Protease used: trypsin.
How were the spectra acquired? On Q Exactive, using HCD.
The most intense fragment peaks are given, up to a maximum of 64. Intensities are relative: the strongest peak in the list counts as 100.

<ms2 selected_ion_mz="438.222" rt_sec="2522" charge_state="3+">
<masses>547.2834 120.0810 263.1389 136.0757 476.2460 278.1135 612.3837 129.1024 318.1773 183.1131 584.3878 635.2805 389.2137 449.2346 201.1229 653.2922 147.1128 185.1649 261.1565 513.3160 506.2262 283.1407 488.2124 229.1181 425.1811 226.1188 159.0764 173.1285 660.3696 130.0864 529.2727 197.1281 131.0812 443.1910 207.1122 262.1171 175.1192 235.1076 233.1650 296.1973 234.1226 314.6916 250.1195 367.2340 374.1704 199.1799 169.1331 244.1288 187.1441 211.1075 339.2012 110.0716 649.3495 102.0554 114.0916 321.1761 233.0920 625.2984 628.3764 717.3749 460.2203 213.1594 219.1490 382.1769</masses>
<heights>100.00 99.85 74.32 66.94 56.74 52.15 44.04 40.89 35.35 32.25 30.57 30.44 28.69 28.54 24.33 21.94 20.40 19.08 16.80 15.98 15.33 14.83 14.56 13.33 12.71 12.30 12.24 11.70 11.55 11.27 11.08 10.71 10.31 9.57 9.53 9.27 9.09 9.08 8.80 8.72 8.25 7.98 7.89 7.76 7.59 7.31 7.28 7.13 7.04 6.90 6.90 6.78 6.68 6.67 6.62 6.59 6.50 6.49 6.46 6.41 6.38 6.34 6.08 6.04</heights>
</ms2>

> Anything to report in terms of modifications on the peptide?
Modifications to report: none.

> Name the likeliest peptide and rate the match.
EVYNFLASAGNK 0.99

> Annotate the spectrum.
147.1128 y1+, 261.1565 y2+, 131.0812 y2++, 318.1773 y3+, 389.2137 y4+, 476.2460 y5+, 547.2834 y6+, 660.3696 y7+, 229.1181 b2+, 506.2262 b4+, 653.2922 b5+, 129.1024 y1-H2O+, 130.0864 y1-NH3+, 244.1288 y2-NH3+, 529.2727 y6-H2O+, 211.1075 b2-H2O+, 374.1704 b3-H2O+, 488.2124 b4-H2O+, 635.2805 b5-H2O+, 102.0554 a1+, 201.1229 a2+, 625.2984 a5+, 159.0764 internal-AS, 234.1226 internal-NF-CO, 250.1195 internal-YN-CO, 262.1171 internal-NF, 263.1389 internal-VY, 278.1135 internal-YN, 425.1811 internal-YNF, 120.0810 imm. F, 136.0757 imm. Y

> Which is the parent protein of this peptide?
Aconitate hydratase, mitochondrial (PSYICH_LOCUS15597, A0A9P0GMS2), residues 155 to 166.

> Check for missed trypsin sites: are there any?
None were missed.